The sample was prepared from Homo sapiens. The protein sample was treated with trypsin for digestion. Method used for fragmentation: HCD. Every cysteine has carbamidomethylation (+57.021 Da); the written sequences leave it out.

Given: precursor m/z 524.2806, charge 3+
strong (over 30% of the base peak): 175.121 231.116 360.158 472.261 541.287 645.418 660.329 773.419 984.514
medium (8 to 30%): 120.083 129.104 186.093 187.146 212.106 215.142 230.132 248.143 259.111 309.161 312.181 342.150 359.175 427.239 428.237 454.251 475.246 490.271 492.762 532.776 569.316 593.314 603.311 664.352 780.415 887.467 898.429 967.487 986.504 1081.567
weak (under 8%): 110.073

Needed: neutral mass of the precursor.
1569.820 Da [(m/z − 1.00728) × 3].

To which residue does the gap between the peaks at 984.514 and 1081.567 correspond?
The observed gap, 97.053, agrees with the residue mass of proline (P), 97.053.

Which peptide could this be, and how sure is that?
QFTLPPNLGQYHR
Reliability: 99%
Also possible: none close

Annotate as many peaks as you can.
110.073 imm(H); 120.083 imm(F); 175.121 y1; 187.146 int. TL-CO; 212.106 int. PN; 215.142 int. TL; 248.143 a2; 259.111 b2-NH3; 309.161 int. PPN; 312.181 y2; 359.175 b3-H2O; 360.158 b3-NH3; 472.261 b4-H2O; 475.246 y3; 490.271 b4; 492.762 y8²⁺; 532.776 y9-NH3²⁺; 541.287 y9²⁺; 569.316 b5-H2O; 603.311 y4; 660.329 y5; 773.419 y6; 780.415 b7-H2O; 887.467 y7; 967.487 y8-NH3; 984.514 y8; 1081.567 y9